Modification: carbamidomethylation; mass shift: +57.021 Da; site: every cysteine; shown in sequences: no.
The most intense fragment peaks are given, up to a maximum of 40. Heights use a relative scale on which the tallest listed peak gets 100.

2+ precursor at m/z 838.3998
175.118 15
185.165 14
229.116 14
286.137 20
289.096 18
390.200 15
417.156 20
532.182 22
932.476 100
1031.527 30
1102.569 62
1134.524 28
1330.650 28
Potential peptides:
#1 IDGCQAVADAITAEGGK (90%)
Modified residues: only the fixed ones
Calculated mass: 1674.7883 Da
Mass error: -1.9 ppm
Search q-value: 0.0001
Organism: Pseudomonas aeruginosa
Neutral mass: 1674.785 Da
Peaks accounted for: y4 (390.200) | y10 (932.476) | y11 (1031.527) | y12 (1102.569) | b2 (229.116) | b3 (286.137) | int. CQ (289.096)

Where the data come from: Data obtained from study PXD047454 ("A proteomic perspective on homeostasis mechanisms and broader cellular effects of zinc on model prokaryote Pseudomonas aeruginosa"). Taxonomy: Pseudomonas aeruginosa PAO1. Sample conditions: material: cells; medium: M9 minimal medium; time: 16 h (mid-log phase). Peptides were generated by digestion with trypsin. Mass spectrometer used: Q Exactive.